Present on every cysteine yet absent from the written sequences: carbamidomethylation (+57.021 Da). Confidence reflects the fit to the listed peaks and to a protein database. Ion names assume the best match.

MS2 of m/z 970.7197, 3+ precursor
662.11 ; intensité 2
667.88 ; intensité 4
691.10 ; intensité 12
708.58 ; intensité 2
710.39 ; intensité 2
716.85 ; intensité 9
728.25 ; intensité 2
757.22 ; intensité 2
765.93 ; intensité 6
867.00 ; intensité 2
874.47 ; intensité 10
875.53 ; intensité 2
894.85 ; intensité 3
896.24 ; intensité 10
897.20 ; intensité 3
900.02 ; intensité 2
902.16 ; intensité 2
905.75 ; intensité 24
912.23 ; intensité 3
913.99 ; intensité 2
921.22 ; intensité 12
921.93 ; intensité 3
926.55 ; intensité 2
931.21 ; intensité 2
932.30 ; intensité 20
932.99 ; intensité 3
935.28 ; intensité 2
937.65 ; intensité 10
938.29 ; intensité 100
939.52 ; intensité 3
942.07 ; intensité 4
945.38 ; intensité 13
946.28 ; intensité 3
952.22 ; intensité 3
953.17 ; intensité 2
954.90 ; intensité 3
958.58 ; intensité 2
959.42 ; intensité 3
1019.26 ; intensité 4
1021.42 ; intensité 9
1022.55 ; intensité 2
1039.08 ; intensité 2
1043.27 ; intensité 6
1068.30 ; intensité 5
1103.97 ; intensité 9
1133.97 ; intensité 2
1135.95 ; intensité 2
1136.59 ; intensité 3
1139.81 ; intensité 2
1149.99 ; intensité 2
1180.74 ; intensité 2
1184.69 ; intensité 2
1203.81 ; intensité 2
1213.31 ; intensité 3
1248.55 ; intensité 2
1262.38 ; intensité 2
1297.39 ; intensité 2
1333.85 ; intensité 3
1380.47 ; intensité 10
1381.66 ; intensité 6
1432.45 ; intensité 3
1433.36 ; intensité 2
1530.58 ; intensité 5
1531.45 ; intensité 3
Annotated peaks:
| m/z | ion |
|---|---|
| 874.47 | y8+ |
| 1021.42 | y9+ |
| 1136.59 | y10+ |
| 1380.47 | y12+ |
| 691.10 | y12++ |
| 959.42 | y17++ |
| 1530.58 | b14+ |
| 945.38 | b17++ |
| 1184.69 | y21-H3PO4++ |
| 1248.55 | y23-H3PO4++ |
| 921.22 | y25-H2O+++ |
| 728.25 | b8-H3PO4+ |
| 716.85 | b14-H3PO4++ |
| 896.24 | b17-H3PO4++ |
| 1333.85 | b25-H3PO4++ |
| 938.29 | prec-H3PO4+++ |
| 875.53 | y8+ 13C |
| 1022.55 | y9+ 13C |
| 1381.66 | y12+ 13C |
| 1531.45 | b14+ 13C |
Call: MGQAGS[+79.9663]TIS[+79.9663]NSHAQPFDFPDDSQNAK (0.65); alternatively MGQAGS[+79.9663]TISNS[+79.9663]HAQPFDFPDDSQNAK (0.15); alternatively MGQAGS[+79.9663]T[+79.9663]ISNSHAQPFDFPDDSQNAK (0.10); alternatively MGQAGST[+79.9663]IS[+79.9663]NSHAQPFDFPDDSQNAK (0.05)
Too few site-determining ions to place the modification firmly.
Source protein: Gap junction alpha-1 protein (Gja1, P23242)
Species: Mus musculus
Observed mass: 2909.137 Da

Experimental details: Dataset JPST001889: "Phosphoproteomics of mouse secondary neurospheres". Species: Mus musculus. Sample conditions: material: secondary neurospheres (neural stem cells). Proteolysis was carried out with trypsin. MS instrument: LTQ Orbitrap. Fragment masses are of low resolution, good to about 0.5 m/z.